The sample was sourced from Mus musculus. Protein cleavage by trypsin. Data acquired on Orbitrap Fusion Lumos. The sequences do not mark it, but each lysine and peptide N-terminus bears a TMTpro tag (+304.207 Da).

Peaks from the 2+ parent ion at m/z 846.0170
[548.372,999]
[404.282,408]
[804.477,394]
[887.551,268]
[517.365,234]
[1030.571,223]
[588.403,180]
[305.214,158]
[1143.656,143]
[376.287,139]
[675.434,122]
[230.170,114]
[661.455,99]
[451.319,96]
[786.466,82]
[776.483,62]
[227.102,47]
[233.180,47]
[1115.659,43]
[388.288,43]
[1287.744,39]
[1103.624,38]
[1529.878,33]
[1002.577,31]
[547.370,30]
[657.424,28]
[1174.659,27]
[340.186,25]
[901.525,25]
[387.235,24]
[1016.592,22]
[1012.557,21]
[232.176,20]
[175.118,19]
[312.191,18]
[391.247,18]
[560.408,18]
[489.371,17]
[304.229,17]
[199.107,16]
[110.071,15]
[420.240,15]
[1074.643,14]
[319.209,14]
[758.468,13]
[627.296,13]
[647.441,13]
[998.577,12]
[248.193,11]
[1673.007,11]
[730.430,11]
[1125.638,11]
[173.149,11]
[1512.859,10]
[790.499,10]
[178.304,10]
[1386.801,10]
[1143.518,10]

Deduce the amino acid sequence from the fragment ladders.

Precursor m/z = 846.0170, charge = 2+, neutral mass = 1690.019 Da.

The y ions, taken from the C-terminus, build up from water plus a proton (19.018):
y1 451.319: +432.301 = K(+304.21)
y2 548.372: +97.053 = P
y3 661.455: +113.083 = L/I
y4 790.499: +129.044 = E
y5 887.551: +97.052 = P
y6 1016.592: +129.041 = E
y7 1103.624: +87.032 = S
y8 1174.659: +71.035 = A
y9 1287.744: +113.085 = L/I
MH+ minus the last y ion: 403.28 = V with the terminal +304.21

We read the b series from the N-terminus, starting from a proton (1.007):
b1 404.282: +403.275 = V with the terminal +304.21
b2 517.365: +113.083 = L/I
b3 588.403: +71.038 = A
b4 675.434: +87.031 = S
b5 804.477: +129.043 = E
b6 901.525: +97.048 = P
b7 1030.571: +129.046 = E
b8 1143.656: +113.085 = L/I
Step from the final b ion to the whole peptide (MH+ - H2O): 529.36 = possibly K(+304.21) + P (order not shown)

We match the spectrum to VLASEPEIPK, calculated mass 1690.016 Da. Caveat: nothing in these steps tells L from I.

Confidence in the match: 99%
Fragment matches: 451.319 = y(1) | 548.372 = y(2) | 661.455 = y(3) | 790.499 = y(4) | 887.551 = y(5) | 1016.592 = y(6) | 1103.624 = y(7) | 1174.659 = y(8) | 1287.744 = y(9) | 404.282 = b(1) | 517.365 = b(2) | 588.403 = b(3) | 675.434 = b(4) | 804.477 = b(5) | 901.525 = b(6) | 1030.571 = b(7) | 1143.656 = b(8) | 998.577 = y(6)-H2O | 657.424 = b(4)-H2O | 786.466 = b(5)-H2O | 1012.557 = b(7)-H2O | 1125.638 = b(8)-H2O | 376.287 = a(1) | 489.371 = a(2) | 560.408 = a(3) | 647.441 = a(4) | 776.483 = a(5) | 1002.577 = a(7) | 1115.659 = a(8) | 199.107 = int EP-CO | 227.102 = int EP | 340.186 = int PEI | 305.214 = cleaved tag